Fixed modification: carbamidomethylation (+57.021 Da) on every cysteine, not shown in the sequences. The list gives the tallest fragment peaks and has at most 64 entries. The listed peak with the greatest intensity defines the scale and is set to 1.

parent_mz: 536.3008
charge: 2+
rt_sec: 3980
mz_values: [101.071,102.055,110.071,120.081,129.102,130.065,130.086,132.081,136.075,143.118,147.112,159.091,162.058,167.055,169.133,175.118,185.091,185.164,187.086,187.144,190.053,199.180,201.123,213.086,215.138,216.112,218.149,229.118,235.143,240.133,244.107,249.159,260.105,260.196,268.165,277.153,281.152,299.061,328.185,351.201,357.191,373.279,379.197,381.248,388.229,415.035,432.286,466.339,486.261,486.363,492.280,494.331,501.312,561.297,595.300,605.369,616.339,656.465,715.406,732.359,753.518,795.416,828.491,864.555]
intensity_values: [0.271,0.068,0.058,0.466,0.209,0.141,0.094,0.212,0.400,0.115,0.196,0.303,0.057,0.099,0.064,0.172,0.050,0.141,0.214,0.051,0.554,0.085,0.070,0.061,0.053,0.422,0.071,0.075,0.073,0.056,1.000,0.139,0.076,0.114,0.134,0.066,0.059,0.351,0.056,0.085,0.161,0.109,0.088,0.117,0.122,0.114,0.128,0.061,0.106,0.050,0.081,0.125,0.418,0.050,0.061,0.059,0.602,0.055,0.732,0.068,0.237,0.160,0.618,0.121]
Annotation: 175.118 is y1; 388.229 is y3; 501.312 is y4; 616.339 is y5; 715.406 is y6; 828.491 is y7; 244.107 is b2; 357.191 is b3; 216.112 is a2; 328.185 is internal LVD; 159.091 is Imm-W
Call: GWLVDLVNR 0.99
Modified residues: none; Calculated mass: 1070.5873 Da; Precursor mass error: -0.2 ppm; Explained intensity: 40%; Bond coverage: 6 of 8; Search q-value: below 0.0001

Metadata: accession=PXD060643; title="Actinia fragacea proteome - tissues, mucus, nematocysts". This one is from Actinia fragacea. Conditions of this sample: material: nematocysts; extract: SDT buffer protein extract, trypsin digest. Cleavage enzyme: trypsin. These spectra were measured on Q Exactive HF.